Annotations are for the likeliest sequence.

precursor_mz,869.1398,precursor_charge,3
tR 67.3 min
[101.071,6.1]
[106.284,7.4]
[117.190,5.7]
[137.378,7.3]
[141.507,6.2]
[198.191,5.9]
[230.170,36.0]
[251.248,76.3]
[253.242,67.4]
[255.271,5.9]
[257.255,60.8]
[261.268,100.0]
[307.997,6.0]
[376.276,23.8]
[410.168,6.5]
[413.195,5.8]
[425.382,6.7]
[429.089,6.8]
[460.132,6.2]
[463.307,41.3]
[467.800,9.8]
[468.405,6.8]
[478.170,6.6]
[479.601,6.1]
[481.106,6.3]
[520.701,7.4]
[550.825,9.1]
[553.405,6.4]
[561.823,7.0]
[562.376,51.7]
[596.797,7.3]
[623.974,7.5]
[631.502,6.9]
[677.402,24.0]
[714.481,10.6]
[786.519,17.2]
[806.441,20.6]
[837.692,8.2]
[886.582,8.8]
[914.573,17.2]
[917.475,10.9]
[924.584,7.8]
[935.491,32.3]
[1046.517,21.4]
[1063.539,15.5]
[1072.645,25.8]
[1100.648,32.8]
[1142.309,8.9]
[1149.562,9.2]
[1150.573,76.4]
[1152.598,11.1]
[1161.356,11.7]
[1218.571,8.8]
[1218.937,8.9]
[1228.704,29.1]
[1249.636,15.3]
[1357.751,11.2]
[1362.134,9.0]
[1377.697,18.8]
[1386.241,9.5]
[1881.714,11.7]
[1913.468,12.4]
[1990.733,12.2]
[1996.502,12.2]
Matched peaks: 376.276 (y1 +K[TMT6plex]) | 463.307 (y2 +S) | 562.376 (y3 +V) | 677.402 (y4 +D) | 806.441 (y5 +E) | 935.491 (y6 +E) | 1063.539 (y7 +Q) | 1150.573 (y8 +S) | 1249.636 (y9 +V) | 1377.697 (y10 +Q) | 786.519 (b3 +[TMT6plex]-K[TMT6plex]QA) | 914.573 (b4 +Q) | 1100.648 (b6 +GE) | 550.825 (b6²⁺) | 1228.704 (b7 +Q) | 917.475 (y6-H2O) | 1046.517 (y7-NH3) | 886.582 (a4) | 1072.645 (a6) | 101.071 (immonium Q) | 230.170 (cleaved tag)
Call: [TMT6plex]-K[TMT6plex]QAQGEQQVSQEEDVSK[TMT6plex]
Confidence: almost certain, 99%
Formula: C101[13C]12H188N27[15N]3O39; Mass error: +0.5 ppm; Matched intensity: 46%; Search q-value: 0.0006; From protein: Aspartyl-tRNA synthetase (MGAL_10B047211, A0A8B6EB32); Protein positions: 36-52; Protein's organism: Mytilus galloprovincialis; Order taken from the database: K1-A3, G5-E6

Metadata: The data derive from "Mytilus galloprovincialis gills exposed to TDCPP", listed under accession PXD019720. Taxon: Mytilus galloprovincialis. Experimental condition: run type: fraction series; material: gills; mixed conditions: control, solvent control (acetone) and TDCPP 10 µg/L at 7 and 28 days; extract: high pH reversed-phase peptide fraction; fraction: fraction 3. Proteolytic enzyme: trypsin. These spectra were measured on LTQ Orbitrap Elite.